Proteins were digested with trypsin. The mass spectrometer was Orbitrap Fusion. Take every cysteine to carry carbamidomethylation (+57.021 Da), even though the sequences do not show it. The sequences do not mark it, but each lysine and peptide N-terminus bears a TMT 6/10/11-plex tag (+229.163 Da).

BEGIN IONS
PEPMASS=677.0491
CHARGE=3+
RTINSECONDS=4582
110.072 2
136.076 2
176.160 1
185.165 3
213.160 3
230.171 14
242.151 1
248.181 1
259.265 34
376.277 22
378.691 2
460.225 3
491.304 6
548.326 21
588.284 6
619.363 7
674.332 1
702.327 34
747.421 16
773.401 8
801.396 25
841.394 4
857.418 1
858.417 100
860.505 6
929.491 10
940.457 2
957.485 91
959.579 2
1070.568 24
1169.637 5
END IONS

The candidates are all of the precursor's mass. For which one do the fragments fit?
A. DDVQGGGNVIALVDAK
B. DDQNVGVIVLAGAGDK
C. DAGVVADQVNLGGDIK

Answer: B, DDQNVGVIVLAGAGDK. Matches among the b and y ions: 4 for A, 15 for B and 1 for C.

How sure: near certain, 99%
Identified fragments:
| m/z | ion |
|---|---|
| 185.165 | VI-CO internal |
| 213.160 | VI internal |
| 230.171 | whole tag |
| 242.151 | LAG internal |
| 376.277 | y1 |
| 460.225 | b2 |
| 491.304 | y2 |
| 548.326 | y3 |
| 588.284 | b3 |
| 619.363 | y4 |
| 674.332 | a4 |
| 702.327 | b4 |
| 747.421 | y6 |
| 773.401 | a5 |
| 801.396 | b5 |
| 841.394 | b6-NH3 |
| 858.417 | b6 |
| 860.505 | y7 |
| 929.491 | a7 |
| 940.457 | b7-NH3 |
| 957.485 | b7 |
| 959.579 | y8 |
| 1070.568 | b8 |
| 1169.637 | b9 |